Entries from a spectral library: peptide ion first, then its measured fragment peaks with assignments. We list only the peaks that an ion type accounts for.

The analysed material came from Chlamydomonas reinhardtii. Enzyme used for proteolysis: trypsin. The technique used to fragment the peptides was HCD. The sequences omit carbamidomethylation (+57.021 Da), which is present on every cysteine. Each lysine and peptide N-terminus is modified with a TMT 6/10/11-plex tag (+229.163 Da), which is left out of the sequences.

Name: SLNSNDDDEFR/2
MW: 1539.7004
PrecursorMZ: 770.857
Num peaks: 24
112.087 12 Imm-R-NH3
120.080 27 Imm-F
158.092 28 y1-NH3
175.118 70 y1
230.169 77 intact tag
289.206 12 a1
305.160 27 y2-NH3
317.201 35 b1
322.186 85 y2
402.289 13 a2
430.284 13 b2
451.227 74 y3
544.328 28 b3
566.255 100 y4
631.359 8 b4
663.269 8 y5-H2O
664.252 7 y5-NH3
681.284 61 y5
761.845 8 precursor-H2O^2
762.338 9 precursor-NH3^2
860.426 44 b6
975.454 29 b7
1090.484 28 b8
1111.425 23 y9
Probability: 0.99

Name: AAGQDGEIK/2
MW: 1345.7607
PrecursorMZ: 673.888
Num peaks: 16
230.170 100 intact tag
273.212 20 a1
301.206 43 b1
344.248 6 a2
372.244 21 b2
376.275 53 y1
429.266 8 b3
489.357 25 y2
529.330 6 a4
557.323 31 b4
664.881 8 precursor-H2O^2
790.447 28 y5
830.418 5 a7
858.416 14 b7
975.528 13 y7
1046.568 21 y8
Probability: 0.95

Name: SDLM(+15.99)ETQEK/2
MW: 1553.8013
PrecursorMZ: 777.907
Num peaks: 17
230.169 35 intact tag
289.207 2 a1
317.201 3 b1
376.274 17 y1
432.227 21 b2
517.314 3 a3
545.311 3 b3
633.374 6 y3
734.424 7 y4
745.904 100 precursor-CH4SO^2
757.390 7 b5-CH4SO
768.895 7 precursor-H2O^2
858.433 2 b6-CH4SO
863.457 2 y5
946.502 7 y6-CH4SO
986.490 3 b7-CH4SO
1059.582 3 y7-CH4SO
Probability: 0.99